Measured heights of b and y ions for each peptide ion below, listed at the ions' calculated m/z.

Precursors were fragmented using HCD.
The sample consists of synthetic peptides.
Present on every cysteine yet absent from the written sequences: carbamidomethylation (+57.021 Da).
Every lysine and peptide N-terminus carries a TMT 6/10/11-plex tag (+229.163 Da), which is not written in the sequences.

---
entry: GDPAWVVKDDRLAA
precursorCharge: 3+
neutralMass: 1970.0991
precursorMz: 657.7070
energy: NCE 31
mz: [161.092, 430.277, 509.298, 545.304, 558.832, 570.308, 608.367, 656.395, 660.331, 701.406, 713.908, 756.388, 771.422, 855.456, 1017.589, 1116.657]
int: [4, 54, 4, 96, 8, 10, 6, 15, 6, 2, 100, 12, 33, 4, 4, 4]
label: ["y2", "y4", "y7^2", "y5", "y8^2", "b4", "y9^2", "b8^2", "y6", "y10^2", "b9^2", "b5", "b10^2", "b6", "y7", "y8"]

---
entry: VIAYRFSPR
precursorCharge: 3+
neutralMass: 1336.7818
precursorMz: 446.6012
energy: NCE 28
mz: [175.119, 253.640, 272.172, 329.239, 359.204, 416.766, 442.323, 490.300, 505.283, 506.272, 513.360, 533.816, 582.342, 676.423]
int: [30, 14, 18, 24, 38, 70, 49, 21, 39, 86, 94, 100, 14, 11]
label: ["y1", "y4^2", "y2", "b1", "y3", "b5^2", "b2", "b6^2", "y8^2", "y4", "b3", "b7^2", "b8^2", "b4"]

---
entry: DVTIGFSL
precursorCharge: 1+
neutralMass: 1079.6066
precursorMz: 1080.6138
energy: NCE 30
mz: [345.197, 444.266, 545.313, 658.397, 715.419, 862.487, 949.519]
int: [32, 47, 100, 94, 73, 83, 41]
label: ["b1", "b2", "b3", "b4", "b5", "b6", "b7"]

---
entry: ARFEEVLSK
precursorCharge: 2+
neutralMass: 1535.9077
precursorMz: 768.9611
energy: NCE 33
mz: [301.207, 376.276, 431.735, 457.308, 463.308, 576.392, 581.327, 618.861, 675.460, 733.419, 804.503, 862.462, 933.545, 961.530, 1074.615, 1080.614, 1161.646]
int: [15, 96, 7, 59, 100, 58, 8, 26, 100, 90, 90, 90, 21, 23, 28, 57, 29]
label: ["b1", "y1", "b5^2", "b2", "y2", "y3", "b8^2", "y8^2", "y4", "b4", "y5", "b5", "y6", "b6", "b7", "y7", "b8"]

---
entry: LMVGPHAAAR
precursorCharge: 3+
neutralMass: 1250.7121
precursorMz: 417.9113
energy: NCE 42
mz: [175.119, 246.156, 263.148, 311.675, 317.193, 343.254, 388.230, 432.752, 468.270, 474.295, 525.289, 573.363, 622.342, 630.385, 679.363, 778.432, 909.472]
int: [72, 5, 19, 1, 19, 82, 65, 3, 2, 100, 29, 28, 7, 65, 12, 5, 3]
label: ["y1", "y2", "y5^2", "y6^2", "y3", "b1", "y4", "b6^2", "b7^2", "b2", "y5", "b3", "y6", "b4", "y7", "y8", "y9"]

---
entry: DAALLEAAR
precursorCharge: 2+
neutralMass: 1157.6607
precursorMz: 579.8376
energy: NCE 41
mz: [175.119, 246.156, 317.193, 345.197, 416.234, 446.236, 487.271, 559.320, 600.355, 672.404, 713.440, 743.441, 814.478, 842.482, 913.519]
int: [72, 7, 39, 32, 23, 8, 63, 9, 100, 6, 46, 13, 56, 39, 12]
label: ["y1", "y2", "y3", "b1", "b2", "y4", "b3", "y5", "b4", "y6", "b5", "y7", "y8", "b6", "b7"]

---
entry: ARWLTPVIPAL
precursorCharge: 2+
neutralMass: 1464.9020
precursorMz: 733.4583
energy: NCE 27
mz: [203.139, 300.192, 413.276, 429.263, 527.324, 583.866, 609.397, 632.392, 667.911, 710.445, 756.472, 857.519, 1053.641, 1166.725]
int: [3, 100, 7, 1, 14, 88, 3, 9, 19, 1, 1, 3, 7, 43]
label: ["y2", "y3", "y4", "b5^2", "b7^2", "b8^2", "y6", "b9^2", "b10^2", "y7", "b4", "b5", "b7", "b8"]

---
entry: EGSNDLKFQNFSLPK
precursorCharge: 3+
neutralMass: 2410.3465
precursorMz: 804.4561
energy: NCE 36
mz: [237.168, 359.213, 376.276, 416.234, 473.328, 503.266, 586.413, 601.843, 617.309, 673.445, 675.377, 732.336, 739.406, 783.974, 796.428, 820.513, 840.516, 845.420, 869.962, 898.030, 913.478, 934.556, 970.020, 1027.078, 1062.615, 1202.678, 1209.683]
int: [1, 14, 12, 4, 100, 3, 9, 20, 4, 14, 10, 32, 13, 3, 17, 8, 13, 5, 9, 1, 14, 7, 8, 4, 4, 2, 4]
label: ["y2^2", "b1", "y1", "b2", "y2", "b3", "y3", "b7^2", "b4", "y4", "b8^2", "b5", "b9^2", "y9^2", "b10^2", "y5", "y10^2", "b6", "b11^2", "y11^2", "b12^2", "y6", "b13^2", "y14^2", "y7", "b7", "y8"]

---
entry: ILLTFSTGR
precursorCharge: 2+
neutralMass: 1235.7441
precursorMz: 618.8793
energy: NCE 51
mz: [175.119, 232.140, 333.188, 343.254, 420.220, 456.338, 567.289, 569.422, 668.336, 670.470, 781.420, 894.504]
int: [63, 18, 10, 100, 9, 100, 7, 50, 6, 21, 4, 4]
label: ["y1", "y2", "y3", "b1", "y4", "b2", "y5", "b3", "y6", "b4", "y7", "y8"]

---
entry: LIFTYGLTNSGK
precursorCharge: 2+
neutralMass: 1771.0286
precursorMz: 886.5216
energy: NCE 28
mz: [343.254, 376.276, 433.297, 456.338, 520.329, 534.798, 603.407, 634.372, 704.454, 715.398, 735.420, 848.504, 867.518, 905.525, 924.539, 1037.623, 1068.589, 1138.671, 1169.636, 1252.714, 1316.705, 1339.746, 1396.767, 1429.789]
int: [91, 11, 20, 100, 22, 2, 55, 21, 45, 2, 41, 17, 35, 67, 20, 19, 38, 9, 39, 6, 50, 5, 2, 34]
label: ["b1", "y1", "y2", "b2", "y3", "y8^2", "b3", "y4", "b4", "y11^2", "y5", "y6", "b5", "y7", "b6", "b7", "y8", "b8", "y9", "b9", "y10", "b10", "b11", "y11"]

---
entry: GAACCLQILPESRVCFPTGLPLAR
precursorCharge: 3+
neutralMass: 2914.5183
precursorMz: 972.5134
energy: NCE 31
mz: [120.081, 175.119, 246.156, 287.192, 358.229, 429.266, 456.293, 569.377, 589.297, 626.398, 727.446, 737.403, 749.327, 801.925, 824.499, 843.437, 850.451, 862.411, 892.971, 906.993, 963.535, 990.470, 1027.564, 1046.521, 1084.106, 1103.554, 1131.598, 1145.571, 1164.122, 1174.082, 1216.638, 1230.624, 1244.137, 1279.656, 1315.174, 1335.692, 1371.211, 1442.733]
int: [2, 50, 4, 12, 22, 17, 16, 3, 14, 4, 3, 100, 22, 2, 24, 16, 40, 20, 6, 20, 24, 45, 13, 13, 9, 38, 16, 6, 9, 17, 59, 50, 12, 20, 6, 11, 20, 19]
label: ["immonium F", "y1", "y2", "b1", "b2", "b3", "y4", "y5", "b4", "y6", "y7", "y13^2", "b5", "y14^2", "y8", "b13^2", "y15^2", "b6", "b14^2", "y16^2", "y17^2", "b7", "y18^2", "b16^2", "y19^2", "b8", "y10", "b18^2", "y20^2", "b19^2", "b9", "b20^2", "y21^2", "y22^2", "y23^2", "b22^2", "b23^2", "b11"]

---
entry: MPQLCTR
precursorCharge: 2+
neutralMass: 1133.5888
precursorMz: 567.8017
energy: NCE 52
mz: [175.119, 276.167, 361.211, 436.197, 458.263, 549.281, 586.322, 677.340, 699.406, 774.393]
int: [59, 20, 100, 10, 10, 11, 42, 5, 5, 19]
label: ["y1", "y2", "b1", "y3", "b2", "y4", "b3", "y5", "b4", "y6"]